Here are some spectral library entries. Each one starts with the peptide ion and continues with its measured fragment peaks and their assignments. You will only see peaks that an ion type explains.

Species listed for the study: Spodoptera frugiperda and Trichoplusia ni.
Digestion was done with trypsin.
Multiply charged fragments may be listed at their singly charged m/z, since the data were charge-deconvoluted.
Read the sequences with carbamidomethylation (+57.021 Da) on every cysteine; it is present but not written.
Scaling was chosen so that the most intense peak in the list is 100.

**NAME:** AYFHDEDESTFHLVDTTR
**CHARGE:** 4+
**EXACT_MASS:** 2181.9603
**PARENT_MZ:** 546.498
110.072;86 imm. H
120.081;100 imm. F
136.076;88 imm. Y
158.092;4 y1-NH3
175.119;20 y1
199.072;3 int ES-H2O
207.113;48 a2
217.082;5 int ES
223.156;4 int HL-CO
235.107;7 b2
245.075;5 int DE
251.150;6 int HL
253.094;10 int HD
257.139;13 int FH-CO
285.135;36 int FH
360.104;3 int DED
377.215;25 y3
448.198;3 int YFH
473.213;3 int STFH
492.242;15 y4
497.164;6 int HDED
529.206;2 int FHDE
591.310;33 y5
704.395;39 y6
832.877;3 y14(2+)
841.453;41 y7
878.327;3 b7
988.524;10 y8
1176.608;9 y10
1801.799;12 y15
END
Confidence: near certain, 99%

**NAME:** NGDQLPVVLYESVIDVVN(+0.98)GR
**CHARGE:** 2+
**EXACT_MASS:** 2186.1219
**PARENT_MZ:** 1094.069
136.076;3 imm. Y
158.093;6 y1-NH3
169.133;11 int PV-CO
172.072;20 b2
173.056;2 int GD
175.119;20 y1
197.128;16 int PV
214.155;6 int QL-CO
215.113;6 y2-NH3
232.140;100 y2
242.150;3 int QL
244.094;11 int DQ
269.088;6 b3-H2O
270.072;9 b3-NH3
287.098;20 b3
296.196;15 int PVV
301.113;10 int GDQ
329.154;3 y3-H2O
347.167;38 y3
397.147;10 b4-H2O
398.130;13 b4-NH3
409.280;10 int LPVV
414.198;3 int GDQL
415.157;38 b4
446.237;12 y4
500.246;7 a5
510.229;7 b5-H2O
511.218;15 b5-NH3
528.240;19 b5
545.302;37 y5
660.332;9 y6
701.386;3 int PVVLYE
707.337;2 b7-NH3
724.361;4 b7
773.413;9 y7
806.408;2 b8-NH3
872.484;3 y8
959.513;12 y9
1070.548;2 y10-H2O
1088.558;12 y10
1251.618;37 y11
1364.704;38 y12
1463.770;21 y13
1659.897;99 y15
END
Confidence: near certain, 99%

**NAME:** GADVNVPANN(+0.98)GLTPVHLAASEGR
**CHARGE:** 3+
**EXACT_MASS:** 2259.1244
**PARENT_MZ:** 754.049
110.072;11 imm. H
129.066;14 b2
141.102;13 int PA-CO
143.118;3 int GL-CO
169.097;23 int PA
169.133;4 int VP-CO
171.113;4 int GL
175.119;16 y1
186.124;19 int VN-CO
187.108;14 int DV-CO
187.142;3 int LT-CO
197.129;6 int VP
214.119;23 int VN
215.103;5 int DV
215.139;15 int LT
232.141;14 y2
244.093;38 b3
268.166;4 int VPA
283.140;19 int PAN
315.167;19 a4
325.151;4 b4-H2O
329.146;9 int DVN
343.161;16 b4
358.136;7 int ANN(+0.98)G
398.167;18 int PANN(+0.98)
428.211;5 int DVNV
439.194;4 b5-H2O
440.176;20 b5-NH3
448.217;8 y4
457.204;17 b5
518.781;13 y10(2+)
519.250;12 y5
528.279;5 a6
539.247;9 b6-NH3
556.273;15 b6
590.288;25 y6
703.373;24 y7
804.415;7 y16(2+)
840.431;38 y8
939.499;4 y9
1019.531;3 y10-NH3
1036.553;100 y10
1137.603;34 y11
1250.688;8 y12
1307.707;50 y13
1422.734;27 y14
1518.762;7 y15-H2O
1536.776;20 y15
1686.848;21 y17-H2O
1704.867;53 y17
END
Confidence: near certain, 98%

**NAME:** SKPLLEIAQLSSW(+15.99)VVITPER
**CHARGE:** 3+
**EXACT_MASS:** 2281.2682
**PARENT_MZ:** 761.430
157.097;2 b3(2+)
157.134;3 int IA-CO
158.092;4 y1-NH3
175.119;35 y1
183.113;2 int LS-H2O
183.149;13 int PL-CO
185.129;5 int IA
185.165;5 int VI-CO
187.144;2 int IT-CO
197.128;6 int IT-H2O
198.124;6 b2-H2O
199.107;2 b2-NH3
199.180;6 int LL-CO
200.103;12 int AQ
201.123;11 int LS
211.144;16 int PL
213.159;5 int VI
215.139;8 int IT
216.134;16 b2
227.102;3 int PE
227.175;4 int LL
242.150;5 int QL
243.134;10 int LE
290.115;9 int SW(+15.99)
313.188;10 b3
324.229;6 int PLL
377.144;2 int SSW(+15.99)
383.204;5 y3-H2O
384.187;16 y3-NH3
401.216;25 y3
453.271;15 int PLLE
502.262;33 y4
566.354;7 int PLLEI
615.347;56 y5
637.397;7 int PLLEIA
668.398;9 b6
714.415;100 y6
781.487;9 b7
813.484;34 y7
852.517;8 b8
980.585;15 b9
997.549;28 y8-H2O
1015.555;16 y8
1093.664;7 b10
1102.589;14 y9
1180.707;2 b11
1189.623;20 y10
END
Confidence: very likely, 90%

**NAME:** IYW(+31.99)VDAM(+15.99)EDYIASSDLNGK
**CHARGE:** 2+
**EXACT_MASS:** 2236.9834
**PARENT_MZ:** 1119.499
129.102;19 y1-H2O
130.087;7 y1-NH3
136.076;54 imm. Y
147.113;13 y1
186.124;5 y2-H2O
187.108;3 y2-NH3
204.134;22 y2
219.078;7 int AM(+15.99)
228.135;4 int LN
249.160;74 a2
277.086;6 int M(+15.99)E
277.155;51 b2
290.149;18 int W(+31.99)V-CO
301.151;16 y3-NH3
318.144;9 int W(+31.99)V
318.177;37 y3
334.107;9 int DAM(+15.99)
354.145;6 int YW(+31.99)-CO
361.136;4 int ASSD
382.139;40 int YW(+31.99)
392.112;5 int M(+15.99)ED
392.183;3 int DYI
414.237;6 y4-NH3
431.262;26 y4
433.172;19 int W(+31.99)VD
463.148;5 int DAM(+15.99)E
467.229;10 a3
481.208;9 int YW(+31.99)V
495.224;100 b3
504.211;7 int W(+31.99)VDA
529.265;4 y5-NH3
546.288;17 y5
555.175;3 int M(+15.99)EDY
566.295;3 a4
594.293;4 b4
596.233;9 int YW(+31.99)VD
616.288;6 y6-NH3
633.321;23 y6
702.341;3 y7-H2O
703.323;8 y7-NH3
709.316;4 b5
720.352;48 y7
773.375;6 y8-H2O
774.361;11 y8-NH3
791.389;72 y8
887.446;3 y9-NH3
904.475;19 y9
1050.507;3 y10-NH3
1067.533;19 y10
1182.561;16 y11
1293.587;4 y12-H2O
1311.611;13 y12
1394.640;9 y13-CH4SO
1458.650;5 y13
1465.676;5 y14-CH4SO
1529.676;5 y14
1580.702;18 y15-CH4SO
1644.712;8 y15
1679.774;4 y16-CH4SO
END
Confidence: very likely, 90%